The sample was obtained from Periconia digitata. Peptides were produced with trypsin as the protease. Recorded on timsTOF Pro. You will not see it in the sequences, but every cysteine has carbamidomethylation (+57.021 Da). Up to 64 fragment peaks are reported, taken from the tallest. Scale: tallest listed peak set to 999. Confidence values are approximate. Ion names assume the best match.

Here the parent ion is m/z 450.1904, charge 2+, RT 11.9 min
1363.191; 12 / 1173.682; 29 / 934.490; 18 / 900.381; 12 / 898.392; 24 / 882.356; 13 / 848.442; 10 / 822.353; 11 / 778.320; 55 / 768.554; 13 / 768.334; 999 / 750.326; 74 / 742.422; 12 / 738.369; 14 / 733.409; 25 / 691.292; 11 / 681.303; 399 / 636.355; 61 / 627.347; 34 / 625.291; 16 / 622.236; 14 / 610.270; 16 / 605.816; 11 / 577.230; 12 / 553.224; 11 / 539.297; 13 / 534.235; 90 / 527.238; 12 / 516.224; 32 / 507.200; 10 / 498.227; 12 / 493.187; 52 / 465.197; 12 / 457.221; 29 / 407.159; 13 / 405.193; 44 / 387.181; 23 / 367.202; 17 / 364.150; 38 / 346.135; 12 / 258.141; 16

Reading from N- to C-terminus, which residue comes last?
Lysine (K)

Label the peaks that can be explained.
{"y3": 405.19, "y4": 534.24, "y5": 681.30, "y6": 768.33, "y2-H2O": 258.14, "y3-H2O": 387.18, "y4-H2O": 516.22, "y6-H2O": 750.33, "int(SFE)": 364.15}

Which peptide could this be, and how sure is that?
MSFEEEK (99%)

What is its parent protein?
VWFA domain-containing protein (PDIGIT_LOCUS4615, A0A9W4UAW7), residues 238 to 244.